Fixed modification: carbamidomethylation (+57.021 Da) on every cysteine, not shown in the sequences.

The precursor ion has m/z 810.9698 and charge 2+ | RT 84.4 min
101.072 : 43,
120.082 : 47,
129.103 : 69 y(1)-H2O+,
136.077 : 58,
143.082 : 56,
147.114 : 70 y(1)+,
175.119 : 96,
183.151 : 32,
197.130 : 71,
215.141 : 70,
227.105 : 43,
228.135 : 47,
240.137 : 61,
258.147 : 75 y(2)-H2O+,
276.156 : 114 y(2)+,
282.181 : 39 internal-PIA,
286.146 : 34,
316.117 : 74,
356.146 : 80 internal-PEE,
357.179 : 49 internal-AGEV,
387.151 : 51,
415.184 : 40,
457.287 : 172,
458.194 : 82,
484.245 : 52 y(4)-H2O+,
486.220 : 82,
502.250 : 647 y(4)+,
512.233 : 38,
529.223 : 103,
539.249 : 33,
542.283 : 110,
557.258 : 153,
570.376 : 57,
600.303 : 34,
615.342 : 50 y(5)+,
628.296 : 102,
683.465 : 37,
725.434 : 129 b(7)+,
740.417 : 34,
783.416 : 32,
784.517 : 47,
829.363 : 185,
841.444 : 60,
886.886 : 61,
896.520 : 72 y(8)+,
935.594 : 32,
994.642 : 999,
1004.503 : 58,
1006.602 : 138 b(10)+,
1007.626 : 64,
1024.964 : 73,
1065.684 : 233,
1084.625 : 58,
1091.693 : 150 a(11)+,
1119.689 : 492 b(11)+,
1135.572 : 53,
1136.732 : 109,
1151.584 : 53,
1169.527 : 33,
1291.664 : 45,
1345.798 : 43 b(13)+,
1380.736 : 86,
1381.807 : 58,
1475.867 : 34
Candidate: RLAGEVVPIAIPEEK
Confidence: 0.90
Elemental formula: C73H125N19O22
Theoretical neutral mass: 1619.9247 Da
Precursor error: +0.2 ppm
Share of listed intensity explained: 35%
Cleavages seen: 5 of 14
Observed mass: 1619.925 Da
Order not shown by the fragments: R1-V7, P8-A10, P12-E13

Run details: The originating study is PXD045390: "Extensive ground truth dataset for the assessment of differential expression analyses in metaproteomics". Digestion was done with trypsin. Fragment spectra were generated by HCD and measured on Orbitrap Exploris 480.